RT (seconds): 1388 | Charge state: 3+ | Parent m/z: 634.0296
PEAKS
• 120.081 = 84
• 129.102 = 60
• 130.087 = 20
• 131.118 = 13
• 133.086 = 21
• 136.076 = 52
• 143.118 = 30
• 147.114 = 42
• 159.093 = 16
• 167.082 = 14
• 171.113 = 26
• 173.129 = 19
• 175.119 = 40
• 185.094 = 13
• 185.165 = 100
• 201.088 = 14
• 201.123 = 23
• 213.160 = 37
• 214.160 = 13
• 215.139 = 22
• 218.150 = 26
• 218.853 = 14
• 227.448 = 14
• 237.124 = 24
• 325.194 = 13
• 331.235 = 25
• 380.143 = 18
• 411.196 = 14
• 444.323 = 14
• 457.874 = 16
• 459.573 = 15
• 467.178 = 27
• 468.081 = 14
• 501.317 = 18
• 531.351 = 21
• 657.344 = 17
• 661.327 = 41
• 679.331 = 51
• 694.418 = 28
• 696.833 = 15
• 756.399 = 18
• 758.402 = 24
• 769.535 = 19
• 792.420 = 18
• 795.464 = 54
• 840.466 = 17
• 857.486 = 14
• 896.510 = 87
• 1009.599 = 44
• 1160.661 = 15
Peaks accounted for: 147.11 is y1, 218.15 is y2, 331.24 is y3, 444.32 is y4, 531.35 is y5, 694.42 is y6, 795.46 is y7, 896.51 is y8, 1009.60 is y9, 213.16 is b2, 679.33 is b6, 792.42 is b7, 129.10 is y1-18, 130.09 is y1-17, 201.12 is y2-17, 661.33 is b6-18, 185.17 is a2, 215.14 is internal-IT, 467.18 is internal-STYD, 136.08 is Y immonium
Peptide: VLSTYDIVITTYSLLAK (prob. 0.99)
Backbone bonds with an ion: 12 of 16; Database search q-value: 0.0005; Order taken from the database: V1-L2, S3-D6

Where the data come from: Experimental condition: strain: H9c2. The protein sample was treated with trypsin for digestion. Precursor fragmentation: HCD.